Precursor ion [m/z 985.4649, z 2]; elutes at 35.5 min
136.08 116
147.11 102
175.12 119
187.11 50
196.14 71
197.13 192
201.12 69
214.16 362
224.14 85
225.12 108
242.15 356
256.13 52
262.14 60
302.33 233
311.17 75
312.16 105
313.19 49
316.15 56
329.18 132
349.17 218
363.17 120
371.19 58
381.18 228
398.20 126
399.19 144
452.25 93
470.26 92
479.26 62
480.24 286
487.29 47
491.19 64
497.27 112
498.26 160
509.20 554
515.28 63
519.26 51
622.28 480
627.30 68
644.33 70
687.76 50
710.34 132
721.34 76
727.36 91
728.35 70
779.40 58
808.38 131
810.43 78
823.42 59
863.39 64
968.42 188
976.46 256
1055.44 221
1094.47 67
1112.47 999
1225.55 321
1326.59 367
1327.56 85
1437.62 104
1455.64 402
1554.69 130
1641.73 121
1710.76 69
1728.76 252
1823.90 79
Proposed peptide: QLSSVETLGSC(cam)SVIC(cam)SDK
Confidence in the match: near certain, 99%
Mods: carbamidomethylation on C11 and carbamidomethylation on C15
Elemental formula: C79H136N22O32S2
Monoisotopic mass: 1968.9132 Da
Mass error: +1.0 ppm
Matched intensity: 75%
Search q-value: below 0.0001
Residues the ladder does not order: Q1-L2
Assignments: 147.11 is y1, 187.11 is internal SV, 201.12 is internal LS, 214.16 is a2, 224.14 is b2-H2O, 225.12 is b2-NH3, 242.15 is b2, 262.14 is y2, 311.17 is b3-H2O, 312.16 is b3-NH3, 316.15 is internal SVE, 329.18 is b3, 349.17 is y3, 398.20 is b4-H2O, 399.19 is b4-NH3, 491.19 is y4-H2O, 497.27 is b5-H2O, 498.26 is b5-NH3, 509.20 is y4, 515.28 is b5, 622.28 is y5, 627.30 is b6-NH3, 644.33 is b6, 721.34 is y6, 727.36 is b7-H2O, 728.35 is b7-NH3, 808.38 is y7, 968.42 is y8, 976.46 is prec-H2O(2+), 1055.44 is y9, 1094.47 is y10-H2O, 1112.47 is y10, 1225.55 is y11, 1326.59 is y12, 1437.62 is y13-H2O, 1455.64 is y13, 1554.69 is y14, 1641.73 is y15, 1710.76 is y16-H2O, 1728.76 is y16

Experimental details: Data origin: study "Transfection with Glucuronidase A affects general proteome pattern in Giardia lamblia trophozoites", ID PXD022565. In terms of species, the sample is from Giardia duodenalis assemblage B. Digestion enzyme: trypsin. Instrument: Q Exactive HF (fragmentation by HCD).